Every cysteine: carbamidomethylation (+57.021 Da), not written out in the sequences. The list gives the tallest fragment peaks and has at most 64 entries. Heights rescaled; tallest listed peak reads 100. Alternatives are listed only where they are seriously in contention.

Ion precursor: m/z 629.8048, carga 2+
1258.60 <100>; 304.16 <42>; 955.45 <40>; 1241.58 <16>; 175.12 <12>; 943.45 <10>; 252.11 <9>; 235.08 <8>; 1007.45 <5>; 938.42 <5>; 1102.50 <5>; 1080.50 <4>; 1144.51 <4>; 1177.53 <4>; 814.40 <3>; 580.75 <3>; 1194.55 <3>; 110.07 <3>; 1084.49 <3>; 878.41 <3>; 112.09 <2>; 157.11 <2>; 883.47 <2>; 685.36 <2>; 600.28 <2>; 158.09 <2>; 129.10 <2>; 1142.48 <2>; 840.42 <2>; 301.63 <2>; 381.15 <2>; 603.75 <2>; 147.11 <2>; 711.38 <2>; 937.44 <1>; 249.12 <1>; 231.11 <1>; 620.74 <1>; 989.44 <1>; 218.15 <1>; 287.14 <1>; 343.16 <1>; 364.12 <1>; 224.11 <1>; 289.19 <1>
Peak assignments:
1258.60: precursor
304.16: y2
955.45: b8
175.12: y1
938.42: b8-NH3
1102.50: y9
1084.49: b9
112.09: imm R-NH3
157.11: y1-H2O
158.09: y1-NH3
840.42: b7
381.15: y6-NH3²⁺
711.38: b6
937.44: b8-H2O
287.14: y2-NH3
Match: RPQVTEEDER
Posterior probability: 99%
PTMs: none; Explained intensity: 68%; Cleavages seen: 5 of 9; Source protein: F5/8 type C domain-containing protein (aebp1.L, A0A974HU55); Location: 202-211; Species: Xenopus laevis; Residues the ladder does not order: P2-E6

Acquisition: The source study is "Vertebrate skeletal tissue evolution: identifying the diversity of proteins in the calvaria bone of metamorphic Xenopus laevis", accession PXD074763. The sample was sourced from Xenopus laevis. Recorded for this sample: material: calvaria bone (frontoparietal); time: stage NF60 (metamorphic tadpole). The protein sample was treated with trypsin for digestion. Instrument used: Q Exactive HF-X. Processing: isotope clusters collapsed and converted to charge 1; other peaks left as measured.